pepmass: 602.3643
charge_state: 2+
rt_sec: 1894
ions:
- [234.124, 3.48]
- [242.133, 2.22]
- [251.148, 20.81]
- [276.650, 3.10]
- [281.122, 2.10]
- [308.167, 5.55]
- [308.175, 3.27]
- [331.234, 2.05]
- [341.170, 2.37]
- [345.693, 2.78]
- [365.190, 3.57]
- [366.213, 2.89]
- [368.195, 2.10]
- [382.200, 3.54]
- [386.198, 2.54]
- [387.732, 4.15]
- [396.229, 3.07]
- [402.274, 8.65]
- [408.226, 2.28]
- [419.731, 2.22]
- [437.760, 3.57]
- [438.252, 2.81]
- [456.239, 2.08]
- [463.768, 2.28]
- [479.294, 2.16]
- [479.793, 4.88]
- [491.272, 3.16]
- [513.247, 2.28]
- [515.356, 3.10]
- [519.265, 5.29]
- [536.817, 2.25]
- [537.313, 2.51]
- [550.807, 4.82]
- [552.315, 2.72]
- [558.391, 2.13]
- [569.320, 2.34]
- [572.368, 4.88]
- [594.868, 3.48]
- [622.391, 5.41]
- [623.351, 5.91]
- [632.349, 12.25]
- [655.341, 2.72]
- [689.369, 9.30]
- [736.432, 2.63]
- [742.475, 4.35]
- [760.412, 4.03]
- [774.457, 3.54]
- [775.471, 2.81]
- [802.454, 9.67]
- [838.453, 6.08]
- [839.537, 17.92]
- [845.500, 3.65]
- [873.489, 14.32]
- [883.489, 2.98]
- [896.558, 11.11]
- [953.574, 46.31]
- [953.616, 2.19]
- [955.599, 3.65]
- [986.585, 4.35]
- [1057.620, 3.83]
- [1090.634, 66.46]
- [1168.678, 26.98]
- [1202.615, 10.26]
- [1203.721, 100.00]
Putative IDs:
- LHGGPGLGLAIAK (99%)
Molecular formula: C55H94N16O14; Calculated mass: 1202.7135 Da; Precursor error: +0.4 ppm; Explained intensity: 70%; Bond coverage: 12 of 12; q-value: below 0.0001; Measured neutral mass: 1202.714 Da; Residues whose order the peaks leave open: none
Matched peaks: {"b2": 251.148, "b3": 308.175, "y3": 331.234, "b4": 365.190, "y4": 402.274, "a6": 491.272, "y5": 515.356, "b6": 519.265, "y12-NH3++": 537.313, "y6": 572.368, "b7": 632.349, "b8": 689.369, "y8": 742.475, "a9": 774.457, "b9": 802.454, "y9": 839.537, "a10": 845.500, "b10": 873.489, "y10": 896.558, "y11": 953.574, "b11": 986.585, "b12": 1057.620, "y12": 1090.634, "parent": 1203.721}

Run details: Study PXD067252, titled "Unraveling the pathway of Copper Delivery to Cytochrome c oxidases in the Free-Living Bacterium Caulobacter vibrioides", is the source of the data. Biological source: Caulobacter vibrioides NA1000. Experimental condition: strain: NA1000; material: whole cells. Peptides were produced with trypsin as the protease. Acquired on timsTOF Pro.